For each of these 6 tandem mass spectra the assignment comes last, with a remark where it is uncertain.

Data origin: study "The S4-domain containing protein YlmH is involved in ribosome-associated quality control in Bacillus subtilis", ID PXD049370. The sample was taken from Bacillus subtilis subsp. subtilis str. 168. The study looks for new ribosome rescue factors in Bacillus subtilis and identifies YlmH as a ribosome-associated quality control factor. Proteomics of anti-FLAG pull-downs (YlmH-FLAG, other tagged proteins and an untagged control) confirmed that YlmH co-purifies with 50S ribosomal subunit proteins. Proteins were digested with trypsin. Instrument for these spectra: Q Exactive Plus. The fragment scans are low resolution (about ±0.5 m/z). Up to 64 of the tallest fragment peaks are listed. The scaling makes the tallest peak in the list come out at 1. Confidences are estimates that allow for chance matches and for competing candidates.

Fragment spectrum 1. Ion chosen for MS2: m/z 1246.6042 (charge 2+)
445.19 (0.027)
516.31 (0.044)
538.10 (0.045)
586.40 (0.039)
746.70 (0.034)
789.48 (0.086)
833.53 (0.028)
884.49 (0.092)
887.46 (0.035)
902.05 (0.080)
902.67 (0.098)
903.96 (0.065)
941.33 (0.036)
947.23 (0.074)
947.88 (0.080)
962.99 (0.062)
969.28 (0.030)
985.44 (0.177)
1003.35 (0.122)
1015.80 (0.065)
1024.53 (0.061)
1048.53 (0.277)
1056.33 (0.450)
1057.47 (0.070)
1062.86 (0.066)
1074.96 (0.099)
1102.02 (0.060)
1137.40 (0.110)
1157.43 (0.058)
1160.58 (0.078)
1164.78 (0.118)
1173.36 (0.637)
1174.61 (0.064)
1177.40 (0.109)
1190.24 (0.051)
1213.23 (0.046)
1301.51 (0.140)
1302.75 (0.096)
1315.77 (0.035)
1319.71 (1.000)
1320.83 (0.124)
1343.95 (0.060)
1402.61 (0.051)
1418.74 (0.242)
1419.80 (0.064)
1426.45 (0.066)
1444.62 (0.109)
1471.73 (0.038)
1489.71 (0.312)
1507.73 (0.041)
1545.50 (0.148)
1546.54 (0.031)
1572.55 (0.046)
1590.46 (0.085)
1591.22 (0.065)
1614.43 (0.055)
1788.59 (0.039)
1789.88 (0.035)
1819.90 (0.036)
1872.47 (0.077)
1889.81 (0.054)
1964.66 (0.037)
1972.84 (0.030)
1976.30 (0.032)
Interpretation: [+42.0106]-VSDTSEQLTAVAAETNETSGQIAK
How sure: fairly high, 90%
PTMs: acetylation on the N-terminus; Theoretical neutral mass: 2491.1926 Da; Explained intensity: 70%; Precursor neutral mass: 2491.194 Da; Stretches of unproven order: V1-D3, S5-Q7, G20-K24
Labelled peaks:
445.19 (0.027) <b_4>
516.31 (0.044) <y_5>
538.10 (0.045) <unassigned>
586.40 (0.039) <y_6-NH3>
746.70 (0.034) <unassigned>
789.48 (0.086) <b_7>
833.53 (0.028) <y_8>
884.49 (0.092) <b_8-H2O>
887.46 (0.035) <unassigned>
902.05 (0.080) <unassigned>
902.67 (0.098) <b_8>
903.96 (0.065) <unassigned>
941.33 (0.036) <unassigned>
947.23 (0.074) <unassigned>
947.88 (0.080) <unassigned>
962.99 (0.062) <unassigned>
969.28 (0.030) <unassigned>
985.44 (0.177) <b_9-H2O>
1003.35 (0.122) <b_9>
1015.80 (0.065) <unassigned>
1024.53 (0.061) <y_20^2>
1048.53 (0.277) <y_10>
1056.33 (0.450) <b_10-H2O>
1057.47 (0.070) <unassigned>
1062.86 (0.066) <unassigned>
1074.96 (0.099) <y_21^2>
1102.02 (0.060) <unassigned>
1137.40 (0.110) <unassigned>
1157.43 (0.058) <unassigned>
1160.58 (0.078) <y_11-NH3>
1164.78 (0.118) <unassigned>
1173.36 (0.637) <b_11>
1174.61 (0.064) <unassigned>
1177.40 (0.109) <y_11>
1190.24 (0.051) <unassigned>
1213.23 (0.046) <unassigned>
1301.51 (0.140) <y_13-H2O>
1302.75 (0.096) <unassigned>
1315.77 (0.035) <b_13>
1319.71 (1.000) <y_13>
1320.83 (0.124) <y_13 13C>
1343.95 (0.060) <unassigned>
1402.61 (0.051) <unassigned>
1418.74 (0.242) <y_14>
1419.80 (0.064) <y_14 13C>
1426.45 (0.066) <unassigned>
1444.62 (0.109) <b_14>
1471.73 (0.038) <y_15-H2O>
1489.71 (0.312) <y_15>
1507.73 (0.041) <unassigned>
1545.50 (0.148) <b_15>
1546.54 (0.031) <b_15 13C>
1572.55 (0.046) <unassigned>
1590.46 (0.085) <unassigned>
1591.22 (0.065) <unassigned>
1614.43 (0.055) <unassigned>
1788.59 (0.039) <b_17>
1789.88 (0.035) <unassigned>
1819.90 (0.036) <unassigned>
1872.47 (0.077) <unassigned>
1889.81 (0.054) <b_18>
1964.66 (0.037) <unassigned>
1972.84 (0.030) <unassigned>
1976.30 (0.032) <unassigned>

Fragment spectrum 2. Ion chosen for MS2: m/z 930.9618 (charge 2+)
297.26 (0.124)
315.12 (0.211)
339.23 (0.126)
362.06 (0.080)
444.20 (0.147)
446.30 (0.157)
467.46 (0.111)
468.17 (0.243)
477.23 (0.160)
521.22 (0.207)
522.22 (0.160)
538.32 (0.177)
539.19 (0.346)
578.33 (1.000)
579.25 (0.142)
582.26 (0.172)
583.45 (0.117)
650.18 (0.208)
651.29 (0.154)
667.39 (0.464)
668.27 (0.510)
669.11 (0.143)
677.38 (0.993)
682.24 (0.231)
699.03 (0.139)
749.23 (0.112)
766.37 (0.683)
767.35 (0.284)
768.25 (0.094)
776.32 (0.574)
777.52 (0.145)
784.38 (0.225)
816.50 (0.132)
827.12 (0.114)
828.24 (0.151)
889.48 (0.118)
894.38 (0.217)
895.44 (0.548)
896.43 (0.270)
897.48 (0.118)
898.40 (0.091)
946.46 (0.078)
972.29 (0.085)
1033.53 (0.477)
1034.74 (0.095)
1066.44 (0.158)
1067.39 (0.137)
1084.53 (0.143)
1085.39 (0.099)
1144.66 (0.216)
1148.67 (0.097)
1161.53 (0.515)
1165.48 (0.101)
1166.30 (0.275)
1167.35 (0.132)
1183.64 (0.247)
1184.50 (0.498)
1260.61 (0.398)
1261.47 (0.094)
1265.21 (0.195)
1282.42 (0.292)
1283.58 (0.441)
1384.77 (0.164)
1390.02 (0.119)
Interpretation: EVNQ[+0.9840]EVQSGLVVTDNTK
How sure: low, 50%
Other contenders: EVN[+0.9840]QEVQSGLVVTDNTK - low, 45%
Precursor neutral mass: 1859.909 Da
Labelled peaks (best match):
297.26 (0.124) <unassigned>
315.12 (0.211) <a_3>
339.23 (0.126) <unassigned>
362.06 (0.080) <y_3>
444.20 (0.147) <a_4>
446.30 (0.157) <unassigned>
467.46 (0.111) <unassigned>
468.17 (0.243) <unassigned>
477.23 (0.160) <y_4>
521.22 (0.207) <unassigned>
522.22 (0.160) <unassigned>
538.32 (0.177) <unassigned>
539.19 (0.346) <unassigned>
578.33 (1.000) <y_5>
579.25 (0.142) <y_5 13C>
582.26 (0.172) <unassigned>
583.45 (0.117) <unassigned>
650.18 (0.208) <unassigned>
651.29 (0.154) <unassigned>
667.39 (0.464) <unassigned>
668.27 (0.510) <unassigned>
669.11 (0.143) <unassigned>
677.38 (0.993) <y_6>
682.24 (0.231) <b_6-H2O>
699.03 (0.139) <unassigned>
749.23 (0.112) <unassigned>
766.37 (0.683) <unassigned>
767.35 (0.284) <unassigned>
768.25 (0.094) <unassigned>
776.32 (0.574) <y_7>
777.52 (0.145) <y_7 13C>
784.38 (0.225) <unassigned>
816.50 (0.132) <unassigned>
827.12 (0.114) <unassigned>
828.24 (0.151) <b_7>
889.48 (0.118) <y_8>
894.38 (0.217) <unassigned>
895.44 (0.548) <unassigned>
896.43 (0.270) <unassigned>
897.48 (0.118) <unassigned>
898.40 (0.091) <unassigned>
946.46 (0.078) <y_9>
972.29 (0.085) <b_9>
1033.53 (0.477) <y_10>
1034.74 (0.095) <unassigned>
1066.44 (0.158) <unassigned>
1067.39 (0.137) <unassigned>
1084.53 (0.143) <unassigned>
1085.39 (0.099) <unassigned>
1144.66 (0.216) <unassigned>
1148.67 (0.097) <unassigned>
1161.53 (0.515) <y_11>
1165.48 (0.101) <unassigned>
1166.30 (0.275) <unassigned>
1167.35 (0.132) <unassigned>
1183.64 (0.247) <unassigned>
1184.50 (0.498) <b_11>
1260.61 (0.398) <y_12>
1261.47 (0.094) <y_12 13C>
1265.21 (0.195) <unassigned>
1282.42 (0.292) <unassigned>
1283.58 (0.441) <b_12>
1384.77 (0.164) <b_13>
1390.02 (0.119) <unassigned>

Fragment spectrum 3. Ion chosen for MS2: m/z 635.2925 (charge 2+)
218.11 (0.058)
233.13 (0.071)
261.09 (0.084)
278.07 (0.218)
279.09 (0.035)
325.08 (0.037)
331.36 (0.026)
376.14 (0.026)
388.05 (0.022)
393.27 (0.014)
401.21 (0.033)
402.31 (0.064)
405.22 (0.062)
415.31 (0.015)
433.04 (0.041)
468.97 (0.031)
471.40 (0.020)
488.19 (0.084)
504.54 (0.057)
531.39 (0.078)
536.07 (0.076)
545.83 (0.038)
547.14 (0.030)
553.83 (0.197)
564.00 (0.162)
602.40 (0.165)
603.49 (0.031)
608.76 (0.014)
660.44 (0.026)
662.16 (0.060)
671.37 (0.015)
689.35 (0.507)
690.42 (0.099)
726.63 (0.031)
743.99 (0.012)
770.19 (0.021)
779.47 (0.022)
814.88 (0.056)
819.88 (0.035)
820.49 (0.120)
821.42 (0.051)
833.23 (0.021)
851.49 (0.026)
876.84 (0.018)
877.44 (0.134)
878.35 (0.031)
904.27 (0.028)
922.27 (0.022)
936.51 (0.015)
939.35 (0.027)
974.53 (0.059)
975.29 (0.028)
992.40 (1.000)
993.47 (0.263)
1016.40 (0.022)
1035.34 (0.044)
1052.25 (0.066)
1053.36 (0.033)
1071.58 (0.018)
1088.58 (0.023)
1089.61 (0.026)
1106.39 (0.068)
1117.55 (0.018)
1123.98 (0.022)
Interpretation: YNN[+0.9840]GMSAEAIAK
How sure: high, 99%
PTMs: deamidation on N3; Theoretical neutral mass: 1268.5707 Da; Explained intensity: 75%; Precursor neutral mass: 1268.570 Da; Stretches of unproven order: A11-K12
Labelled peaks:
218.11 (0.058) <y_2>
233.13 (0.071) <unassigned>
261.09 (0.084) <b_2-NH3>
278.07 (0.218) <b_2>
279.09 (0.035) <unassigned>
325.08 (0.037) <unassigned>
331.36 (0.026) <y_3>
376.14 (0.026) <b_3-NH3>
388.05 (0.022) <unassigned>
393.27 (0.014) <unassigned>
401.21 (0.033) <unassigned>
402.31 (0.064) <y_4>
405.22 (0.062) <unassigned>
415.31 (0.015) <unassigned>
433.04 (0.041) <b_4-NH3>
468.97 (0.031) <unassigned>
471.40 (0.020) <unassigned>
488.19 (0.084) <y_10-H2O^2 or y_10-NH3^2>
504.54 (0.057) <unassigned>
531.39 (0.078) <y_5>
536.07 (0.076) <unassigned>
545.83 (0.038) <unassigned>
547.14 (0.030) <unassigned>
553.83 (0.197) <y_11^2>
564.00 (0.162) <b_5-NH3>
602.40 (0.165) <y_6>
603.49 (0.031) <y_6 13C>
608.76 (0.014) <unassigned>
660.44 (0.026) <unassigned>
662.16 (0.060) <unassigned>
671.37 (0.015) <y_7-H2O>
689.35 (0.507) <y_7>
690.42 (0.099) <y_7 13C>
726.63 (0.031) <unassigned>
743.99 (0.012) <unassigned>
770.19 (0.021) <unassigned>
779.47 (0.022) <unassigned>
814.88 (0.056) <unassigned>
819.88 (0.035) <unassigned>
820.49 (0.120) <y_8>
821.42 (0.051) <y_8 13C>
833.23 (0.021) <unassigned>
851.49 (0.026) <unassigned>
876.84 (0.018) <unassigned>
877.44 (0.134) <y_9>
878.35 (0.031) <y_9 13C>
904.27 (0.028) <unassigned>
922.27 (0.022) <b_9-NH3>
936.51 (0.015) <unassigned>
939.35 (0.027) <b_9>
974.53 (0.059) <y_10-H2O>
975.29 (0.028) <unassigned>
992.40 (1.000) <y_10>
993.47 (0.263) <y_10 13C>
1016.40 (0.022) <unassigned>
1035.34 (0.044) <b_10-NH3>
1052.25 (0.066) <unassigned>
1053.36 (0.033) <unassigned>
1071.58 (0.018) <unassigned>
1088.58 (0.023) <y_11-H2O>
1089.61 (0.026) <unassigned>
1106.39 (0.068) <unassigned>
1117.55 (0.018) <unassigned>
1123.98 (0.022) <unassigned>

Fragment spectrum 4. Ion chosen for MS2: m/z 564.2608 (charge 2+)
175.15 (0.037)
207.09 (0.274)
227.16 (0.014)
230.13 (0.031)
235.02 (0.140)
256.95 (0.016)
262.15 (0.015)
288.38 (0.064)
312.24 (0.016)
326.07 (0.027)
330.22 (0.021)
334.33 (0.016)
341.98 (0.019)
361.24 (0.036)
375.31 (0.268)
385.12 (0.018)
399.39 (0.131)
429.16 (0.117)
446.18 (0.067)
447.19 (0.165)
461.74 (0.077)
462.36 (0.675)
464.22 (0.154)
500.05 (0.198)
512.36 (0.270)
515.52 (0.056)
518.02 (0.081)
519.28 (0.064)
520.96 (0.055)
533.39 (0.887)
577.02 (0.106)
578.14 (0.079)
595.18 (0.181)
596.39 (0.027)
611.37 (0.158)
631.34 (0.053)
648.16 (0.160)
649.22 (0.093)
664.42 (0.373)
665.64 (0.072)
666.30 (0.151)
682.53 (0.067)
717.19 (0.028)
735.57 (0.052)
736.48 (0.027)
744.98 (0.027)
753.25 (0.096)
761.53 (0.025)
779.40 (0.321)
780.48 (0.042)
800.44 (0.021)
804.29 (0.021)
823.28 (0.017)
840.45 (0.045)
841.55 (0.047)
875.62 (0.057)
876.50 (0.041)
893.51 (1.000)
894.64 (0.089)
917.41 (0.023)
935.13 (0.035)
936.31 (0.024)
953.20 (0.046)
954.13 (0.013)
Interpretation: SFNN[+0.9840]MASSLR
How sure: fairly high, 95%
PTMs: deamidation on N4; Theoretical neutral mass: 1126.5077 Da; Explained intensity: 67%; Precursor neutral mass: 1126.507 Da; Stretches of unproven order: none
Labelled peaks:
175.15 (0.037) <y_1>
207.09 (0.274) <a_2>
227.16 (0.014) <unassigned>
230.13 (0.031) <unassigned>
235.02 (0.140) <b_2>
256.95 (0.016) <unassigned>
262.15 (0.015) <unassigned>
288.38 (0.064) <y_2>
312.24 (0.016) <unassigned>
326.07 (0.027) <unassigned>
330.22 (0.021) <unassigned>
334.33 (0.016) <unassigned>
341.98 (0.019) <unassigned>
361.24 (0.036) <unassigned>
375.31 (0.268) <y_3>
385.12 (0.018) <unassigned>
399.39 (0.131) <unassigned>
429.16 (0.117) <unassigned>
446.18 (0.067) <b_4-H2O>
447.19 (0.165) <b_4-NH3>
461.74 (0.077) <unassigned>
462.36 (0.675) <y_4>
464.22 (0.154) <b_4>
500.05 (0.198) <unassigned>
512.36 (0.270) <unassigned>
515.52 (0.056) <unassigned>
518.02 (0.081) <unassigned>
519.28 (0.064) <unassigned>
520.96 (0.055) <y_9^2>
533.39 (0.887) <y_5>
577.02 (0.106) <unassigned>
578.14 (0.079) <unassigned>
595.18 (0.181) <b_5>
596.39 (0.027) <unassigned>
611.37 (0.158) <unassigned>
631.34 (0.053) <unassigned>
648.16 (0.160) <unassigned>
649.22 (0.093) <unassigned>
664.42 (0.373) <y_6>
665.64 (0.072) <unassigned>
666.30 (0.151) <b_6>
682.53 (0.067) <unassigned>
717.19 (0.028) <unassigned>
735.57 (0.052) <unassigned>
736.48 (0.027) <unassigned>
744.98 (0.027) <unassigned>
753.25 (0.096) <b_7>
761.53 (0.025) <unassigned>
779.40 (0.321) <y_7>
780.48 (0.042) <y_7 13C>
800.44 (0.021) <unassigned>
804.29 (0.021) <unassigned>
823.28 (0.017) <unassigned>
840.45 (0.045) <b_8>
841.55 (0.047) <unassigned>
875.62 (0.057) <unassigned>
876.50 (0.041) <unassigned>
893.51 (1.000) <y_8>
894.64 (0.089) <y_8 13C>
917.41 (0.023) <unassigned>
935.13 (0.035) <unassigned>
936.31 (0.024) <unassigned>
953.20 (0.046) <unassigned>
954.13 (0.013) <unassigned>

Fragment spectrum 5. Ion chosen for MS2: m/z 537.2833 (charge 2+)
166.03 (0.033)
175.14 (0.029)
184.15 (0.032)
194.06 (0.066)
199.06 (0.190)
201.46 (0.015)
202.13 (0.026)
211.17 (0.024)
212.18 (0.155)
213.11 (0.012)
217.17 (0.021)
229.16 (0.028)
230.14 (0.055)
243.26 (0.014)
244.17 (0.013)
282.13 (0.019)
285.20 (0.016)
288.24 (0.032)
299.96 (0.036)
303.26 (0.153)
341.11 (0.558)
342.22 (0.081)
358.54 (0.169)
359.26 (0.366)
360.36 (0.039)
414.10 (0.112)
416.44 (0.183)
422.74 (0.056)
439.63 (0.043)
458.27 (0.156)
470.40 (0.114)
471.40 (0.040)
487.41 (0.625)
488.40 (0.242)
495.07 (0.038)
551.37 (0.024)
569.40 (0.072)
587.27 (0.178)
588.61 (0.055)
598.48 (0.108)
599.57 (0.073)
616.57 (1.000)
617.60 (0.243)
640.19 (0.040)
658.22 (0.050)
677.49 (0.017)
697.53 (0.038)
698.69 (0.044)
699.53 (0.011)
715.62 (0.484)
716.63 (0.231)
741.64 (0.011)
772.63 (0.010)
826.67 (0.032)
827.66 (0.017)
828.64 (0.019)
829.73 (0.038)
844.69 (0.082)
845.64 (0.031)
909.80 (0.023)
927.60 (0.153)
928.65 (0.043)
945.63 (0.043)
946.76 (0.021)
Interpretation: [+27.9949]-GGSEVEALRK
How sure: fairly high, 90%
PTMs: formylation on the N-terminus; Theoretical neutral mass: 1072.5513 Da; Explained intensity: 82%; Precursor neutral mass: 1072.552 Da; Stretches of unproven order: G2-S3
Labelled peaks:
166.03 (0.033) <unassigned>
175.14 (0.029) <unassigned>
184.15 (0.032) <unassigned>
194.06 (0.066) <unassigned>
199.06 (0.190) <unassigned>
201.46 (0.015) <unassigned>
202.13 (0.026) <a_3>
211.17 (0.024) <unassigned>
212.18 (0.155) <b_3-H2O>
213.11 (0.012) <unassigned>
217.17 (0.021) <unassigned>
229.16 (0.028) <unassigned>
230.14 (0.055) <b_3>
243.26 (0.014) <unassigned>
244.17 (0.013) <unassigned>
282.13 (0.019) <unassigned>
285.20 (0.016) <unassigned>
288.24 (0.032) <unassigned>
299.96 (0.036) <unassigned>
303.26 (0.153) <y_2>
341.11 (0.558) <b_4-H2O>
342.22 (0.081) <unassigned>
358.54 (0.169) <y_6^2>
359.26 (0.366) <b_4>
360.36 (0.039) <b_4 13C>
414.10 (0.112) <y_7-H2O^2>
416.44 (0.183) <y_3>
422.74 (0.056) <unassigned>
439.63 (0.043) <unassigned>
458.27 (0.156) <b_5>
470.40 (0.114) <y_4-NH3>
471.40 (0.040) <y_4-NH3 13C>
487.41 (0.625) <y_4>
488.40 (0.242) <y_4 13C>
495.07 (0.038) <y_9^2>
551.37 (0.024) <unassigned>
569.40 (0.072) <b_6-H2O>
587.27 (0.178) <b_6>
588.61 (0.055) <unassigned>
598.48 (0.108) <y_5-H2O>
599.57 (0.073) <unassigned>
616.57 (1.000) <y_5>
617.60 (0.243) <y_5 13C>
640.19 (0.040) <unassigned>
658.22 (0.050) <unassigned>
677.49 (0.017) <unassigned>
697.53 (0.038) <y_6-H2O>
698.69 (0.044) <unassigned>
699.53 (0.011) <unassigned>
715.62 (0.484) <y_6>
716.63 (0.231) <y_6 13C>
741.64 (0.011) <unassigned>
772.63 (0.010) <unassigned>
826.67 (0.032) <y_7-H2O>
827.66 (0.017) <unassigned>
828.64 (0.019) <unassigned>
829.73 (0.038) <unassigned>
844.69 (0.082) <y_7>
845.64 (0.031) <y_7 13C>
909.80 (0.023) <unassigned>
927.60 (0.153) <b_9>
928.65 (0.043) <b_9 13C>
945.63 (0.043) <unassigned>
946.76 (0.021) <unassigned>

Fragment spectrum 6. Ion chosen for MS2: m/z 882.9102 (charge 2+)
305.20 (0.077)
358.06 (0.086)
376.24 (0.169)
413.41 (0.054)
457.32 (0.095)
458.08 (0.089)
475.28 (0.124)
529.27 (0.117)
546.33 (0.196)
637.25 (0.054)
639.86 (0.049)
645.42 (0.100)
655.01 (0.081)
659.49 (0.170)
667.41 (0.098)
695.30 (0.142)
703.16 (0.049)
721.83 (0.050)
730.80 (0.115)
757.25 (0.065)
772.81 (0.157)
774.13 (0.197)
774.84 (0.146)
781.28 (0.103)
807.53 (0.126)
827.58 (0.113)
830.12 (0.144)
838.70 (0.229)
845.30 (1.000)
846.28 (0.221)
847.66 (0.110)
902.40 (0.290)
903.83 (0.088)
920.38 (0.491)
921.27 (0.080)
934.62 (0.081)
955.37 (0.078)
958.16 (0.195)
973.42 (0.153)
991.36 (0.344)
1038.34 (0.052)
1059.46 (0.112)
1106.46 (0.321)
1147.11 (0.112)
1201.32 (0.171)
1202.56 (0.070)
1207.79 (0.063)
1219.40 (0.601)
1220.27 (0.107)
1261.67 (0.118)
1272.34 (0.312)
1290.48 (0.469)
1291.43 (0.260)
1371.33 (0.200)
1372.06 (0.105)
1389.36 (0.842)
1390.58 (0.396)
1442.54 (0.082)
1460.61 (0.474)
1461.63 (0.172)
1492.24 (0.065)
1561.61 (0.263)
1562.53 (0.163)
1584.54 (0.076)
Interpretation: SGETEDSTIADIAVATNA
How sure: high, 99%
PTMs: none; Theoretical neutral mass: 1763.8061 Da; Explained intensity: 72%; Precursor neutral mass: 1763.806 Da; Stretches of unproven order: S1-T4, D6-S7, T8-I9, N17-A18
Labelled peaks:
305.20 (0.077) <y_3>
358.06 (0.086) <y_4-H2O or b_4-NH3>
376.24 (0.169) <y_4>
413.41 (0.054) <unassigned>
457.32 (0.095) <unassigned>
458.08 (0.089) <unassigned>
475.28 (0.124) <y_5>
529.27 (0.117) <y_6-NH3>
546.33 (0.196) <y_6>
637.25 (0.054) <unassigned>
639.86 (0.049) <unassigned>
645.42 (0.100) <unassigned>
655.01 (0.081) <unassigned>
659.49 (0.170) <y_7>
667.41 (0.098) <unassigned>
695.30 (0.142) <unassigned>
703.16 (0.049) <unassigned>
721.83 (0.050) <unassigned>
730.80 (0.115) <unassigned>
757.25 (0.065) <y_8-NH3>
772.81 (0.157) <unassigned>
774.13 (0.197) <y_8>
774.84 (0.146) <unassigned>
781.28 (0.103) <unassigned>
807.53 (0.126) <unassigned>
827.58 (0.113) <unassigned>
830.12 (0.144) <unassigned>
838.70 (0.229) <unassigned>
845.30 (1.000) <y_9>
846.28 (0.221) <y_9 13C>
847.66 (0.110) <unassigned>
902.40 (0.290) <b_9-H2O>
903.83 (0.088) <unassigned>
920.38 (0.491) <b_9>
921.27 (0.080) <b_9 13C>
934.62 (0.081) <unassigned>
955.37 (0.078) <unassigned>
958.16 (0.195) <unassigned>
973.42 (0.153) <b_10-H2O>
991.36 (0.344) <b_10>
1038.34 (0.052) <unassigned>
1059.46 (0.112) <y_11>
1106.46 (0.321) <b_11>
1147.11 (0.112) <unassigned>
1201.32 (0.171) <b_12-H2O>
1202.56 (0.070) <unassigned>
1207.79 (0.063) <unassigned>
1219.40 (0.601) <b_12>
1220.27 (0.107) <b_12 13C>
1261.67 (0.118) <y_13>
1272.34 (0.312) <b_13-H2O>
1290.48 (0.469) <b_13>
1291.43 (0.260) <b_13 13C>
1371.33 (0.200) <unassigned>
1372.06 (0.105) <unassigned>
1389.36 (0.842) <b_14>
1390.58 (0.396) <y_14>
1442.54 (0.082) <b_15-H2O>
1460.61 (0.474) <b_15>
1461.63 (0.172) <b_15 13C>
1492.24 (0.065) <unassigned>
1561.61 (0.263) <b_16>
1562.53 (0.163) <b_16 13C>
1584.54 (0.076) <unassigned>